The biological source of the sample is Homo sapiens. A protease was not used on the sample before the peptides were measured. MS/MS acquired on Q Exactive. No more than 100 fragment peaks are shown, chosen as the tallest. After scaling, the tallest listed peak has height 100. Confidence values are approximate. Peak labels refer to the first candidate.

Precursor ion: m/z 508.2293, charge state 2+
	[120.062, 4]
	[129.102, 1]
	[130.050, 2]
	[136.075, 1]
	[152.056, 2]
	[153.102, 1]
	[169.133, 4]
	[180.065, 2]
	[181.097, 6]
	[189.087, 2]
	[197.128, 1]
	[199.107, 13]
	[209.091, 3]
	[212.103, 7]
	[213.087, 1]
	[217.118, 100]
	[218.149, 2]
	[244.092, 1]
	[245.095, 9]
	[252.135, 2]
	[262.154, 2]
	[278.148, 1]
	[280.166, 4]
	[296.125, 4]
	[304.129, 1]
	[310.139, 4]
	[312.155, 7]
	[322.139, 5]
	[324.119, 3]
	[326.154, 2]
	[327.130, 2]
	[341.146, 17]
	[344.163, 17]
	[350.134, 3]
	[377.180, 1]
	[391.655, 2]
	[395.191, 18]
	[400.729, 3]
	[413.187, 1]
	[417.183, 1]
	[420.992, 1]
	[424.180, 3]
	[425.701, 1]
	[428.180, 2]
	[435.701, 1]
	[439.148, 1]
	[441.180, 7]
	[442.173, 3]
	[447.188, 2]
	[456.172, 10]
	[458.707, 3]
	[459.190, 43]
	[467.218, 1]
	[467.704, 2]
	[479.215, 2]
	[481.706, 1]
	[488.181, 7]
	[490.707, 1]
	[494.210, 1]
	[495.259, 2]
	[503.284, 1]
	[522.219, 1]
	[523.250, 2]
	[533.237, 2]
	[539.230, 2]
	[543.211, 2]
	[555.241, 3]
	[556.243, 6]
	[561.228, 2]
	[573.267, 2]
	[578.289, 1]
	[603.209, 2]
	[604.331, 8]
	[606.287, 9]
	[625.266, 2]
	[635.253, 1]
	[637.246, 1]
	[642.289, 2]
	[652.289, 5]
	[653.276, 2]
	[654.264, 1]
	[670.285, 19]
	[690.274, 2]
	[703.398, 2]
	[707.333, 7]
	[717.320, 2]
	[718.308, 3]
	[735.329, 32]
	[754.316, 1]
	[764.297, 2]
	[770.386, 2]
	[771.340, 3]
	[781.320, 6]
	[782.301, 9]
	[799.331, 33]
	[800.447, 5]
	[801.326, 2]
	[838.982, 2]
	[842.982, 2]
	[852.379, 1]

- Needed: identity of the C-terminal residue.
  It is threonine (T).

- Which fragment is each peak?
  217.12 y2 +PT, 245.10 b2 +M(+15.99)P, 344.16 b3 +V, 459.19 b4 +D, 556.24 b5 +P, 670.29 b6 +N, 799.33 b7 +E, 199.11 y2-H2O, 181.10 b2-CH4SO, 280.17 b3-CH4SO, 326.15 b3-H2O, 395.19 b4-CH4SO, 441.18 b4-H2O, 606.29 b6-CH4SO, 735.33 b7-CH4SO, 781.32 b7-H2O, 782.30 b7-NH3, 642.29 a6, 169.13 internal PV-CO, 197.13 internal PV, 212.10 internal PN, 213.09 internal DP, 244.09 internal NE, 312.16 internal PVD, 327.13 internal DPN, 341.15 internal PNE, 456.17 internal DPNE, 523.25 internal PVDPN, 652.29 internal PVDPNE

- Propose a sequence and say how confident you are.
  M(+15.99)PVDPNEPT
Conf.: 99%

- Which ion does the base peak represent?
  It is y2 at m/z 217.118: the last 2 residues (PT), charge 1+.

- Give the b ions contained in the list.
  b2, b3, b4, b5, b6 and b7.

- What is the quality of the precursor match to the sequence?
  +11.1 ppm, based on a calculated m/z of 508.2237.

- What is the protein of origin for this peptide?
  Inhibitor of growth protein 4 (ING4, Q9UNL4), residues 189 to 197 (other genes whose proteins hold it: 1).